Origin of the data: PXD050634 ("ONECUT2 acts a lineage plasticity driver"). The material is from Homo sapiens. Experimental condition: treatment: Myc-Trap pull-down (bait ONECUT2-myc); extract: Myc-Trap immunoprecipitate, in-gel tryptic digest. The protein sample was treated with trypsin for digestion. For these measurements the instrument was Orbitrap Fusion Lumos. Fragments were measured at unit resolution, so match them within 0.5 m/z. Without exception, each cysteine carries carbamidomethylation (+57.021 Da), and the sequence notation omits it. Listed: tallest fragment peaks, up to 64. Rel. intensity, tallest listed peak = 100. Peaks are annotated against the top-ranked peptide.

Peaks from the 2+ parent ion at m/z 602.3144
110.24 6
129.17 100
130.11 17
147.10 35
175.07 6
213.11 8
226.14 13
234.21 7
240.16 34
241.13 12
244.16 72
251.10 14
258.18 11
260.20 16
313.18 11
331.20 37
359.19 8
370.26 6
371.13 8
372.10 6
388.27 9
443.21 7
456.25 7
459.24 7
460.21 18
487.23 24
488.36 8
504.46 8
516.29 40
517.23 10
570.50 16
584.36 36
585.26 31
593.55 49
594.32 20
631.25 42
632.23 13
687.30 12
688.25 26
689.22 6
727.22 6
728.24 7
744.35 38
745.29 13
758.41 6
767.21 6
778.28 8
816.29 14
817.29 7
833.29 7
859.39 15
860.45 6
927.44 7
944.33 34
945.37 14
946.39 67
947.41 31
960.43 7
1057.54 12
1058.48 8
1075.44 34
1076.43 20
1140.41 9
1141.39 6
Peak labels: 147.10 [y1], 260.20 [y2], 388.27 [y3], 631.25 [y5], 960.43 [y8], 244.16 [b2], 331.20 [b3], 687.30 [b6], 816.29 [b7], 944.33 [b8], 1057.54 [b9], 129.17 [y1-H2O], 370.26 [y3-H2O], 371.13 [y3-NH3], 226.14 [b2-H2O], 313.18 [b3-H2O], 927.44 [b8-NH3], 593.55 [precursor-H2O++], 632.23 [y5 isotope], 817.29 [b7 isotope], 945.37 [b8 isotope], 1058.48 [b9 isotope]
What it could be: {"ENSLENEKLK": "65%", "ENSELNEKLK": "30%"}
The order of two neighbouring residues is in doubt.
Observed mass: 1202.614 Da